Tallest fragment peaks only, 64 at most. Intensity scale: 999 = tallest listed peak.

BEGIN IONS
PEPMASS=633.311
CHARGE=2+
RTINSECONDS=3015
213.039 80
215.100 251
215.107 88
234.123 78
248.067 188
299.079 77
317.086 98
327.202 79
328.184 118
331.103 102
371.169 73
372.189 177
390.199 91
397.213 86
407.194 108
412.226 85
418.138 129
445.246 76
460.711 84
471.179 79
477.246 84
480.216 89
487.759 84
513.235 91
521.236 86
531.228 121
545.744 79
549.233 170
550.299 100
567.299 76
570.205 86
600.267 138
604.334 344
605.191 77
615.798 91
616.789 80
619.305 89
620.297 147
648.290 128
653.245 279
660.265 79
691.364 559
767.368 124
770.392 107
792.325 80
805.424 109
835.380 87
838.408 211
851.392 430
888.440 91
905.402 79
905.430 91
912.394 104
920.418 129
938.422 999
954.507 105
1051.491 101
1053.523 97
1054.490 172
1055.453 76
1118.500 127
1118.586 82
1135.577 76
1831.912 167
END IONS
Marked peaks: 215.10 b2; 328.18 b3; 372.19 y3-H2O; 390.20 y3; 397.21 b4-H2O; 460.71 y8-H2O^2; 604.33 y5; 691.36 y6; 851.39 y7; 920.42 y8-H2O; 938.42 y8; 1051.49 y9
Best hit: DVISC(+57.02)STIENK 99%
Monoisotopic mass: 1264.5969 Da; Cleavages seen: 6 of 10; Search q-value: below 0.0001; Protein's organism: Schizosaccharomyces pombe; Residues the ladder does not order: D1-V2, T7-I8, E9-K11

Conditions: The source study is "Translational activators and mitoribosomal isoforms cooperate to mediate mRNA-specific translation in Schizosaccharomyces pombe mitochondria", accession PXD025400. In terms of species, the sample is from Schizosaccharomyces pombe 927. Sample conditions: material: mitochondria; extract: anti-cMyc immunoprecipitate. Protease used: trypsin. Mass spectrometer: timsTOF Pro.